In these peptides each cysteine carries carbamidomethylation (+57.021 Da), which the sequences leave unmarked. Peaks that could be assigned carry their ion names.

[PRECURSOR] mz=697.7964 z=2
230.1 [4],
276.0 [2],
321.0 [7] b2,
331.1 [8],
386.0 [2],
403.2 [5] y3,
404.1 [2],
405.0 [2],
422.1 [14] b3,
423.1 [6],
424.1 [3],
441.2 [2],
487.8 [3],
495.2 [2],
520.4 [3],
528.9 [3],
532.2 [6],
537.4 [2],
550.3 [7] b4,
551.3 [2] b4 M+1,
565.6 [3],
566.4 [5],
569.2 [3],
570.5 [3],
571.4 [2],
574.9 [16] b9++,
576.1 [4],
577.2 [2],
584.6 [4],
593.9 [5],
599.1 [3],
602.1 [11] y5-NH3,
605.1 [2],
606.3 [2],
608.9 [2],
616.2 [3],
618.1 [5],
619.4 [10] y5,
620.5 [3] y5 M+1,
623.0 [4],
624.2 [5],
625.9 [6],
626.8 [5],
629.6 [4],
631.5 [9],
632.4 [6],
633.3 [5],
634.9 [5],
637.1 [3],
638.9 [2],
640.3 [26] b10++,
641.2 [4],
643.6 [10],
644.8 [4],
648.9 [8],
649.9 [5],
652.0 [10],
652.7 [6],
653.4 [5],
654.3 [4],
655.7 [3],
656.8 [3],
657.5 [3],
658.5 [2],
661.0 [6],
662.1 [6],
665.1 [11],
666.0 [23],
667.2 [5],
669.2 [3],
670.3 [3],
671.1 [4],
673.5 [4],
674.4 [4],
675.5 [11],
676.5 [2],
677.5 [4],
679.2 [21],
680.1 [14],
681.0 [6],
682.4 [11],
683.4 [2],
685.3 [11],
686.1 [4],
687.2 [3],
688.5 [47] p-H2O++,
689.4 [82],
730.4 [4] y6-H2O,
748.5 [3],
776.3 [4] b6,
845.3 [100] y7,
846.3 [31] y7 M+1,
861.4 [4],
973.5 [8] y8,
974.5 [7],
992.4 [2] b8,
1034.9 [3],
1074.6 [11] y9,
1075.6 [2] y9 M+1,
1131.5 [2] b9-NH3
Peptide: CCTKPESERMP - 99%
Chemical formula: C54H91N17O20S3
Calculated monoisotopic mass: 1393.5788 Da
Share of listed intensity explained: 39%
Bond coverage: 7 of 10
Source protein: Albumin (ALB, P02769)

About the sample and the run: Taxonomy: Staphylococcus aureus. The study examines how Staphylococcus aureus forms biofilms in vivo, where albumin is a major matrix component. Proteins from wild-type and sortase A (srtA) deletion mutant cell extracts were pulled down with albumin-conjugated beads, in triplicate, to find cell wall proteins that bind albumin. The sample: genotype: srtA deletion; treatment: albumin bait; extract: albumin pull-down. Digestion was done with trypsin. Peptides were fragmented with CID and the spectra were recorded on LTQ Orbitrap Elite. MS2 resolution: low (0.5 m/z tolerance).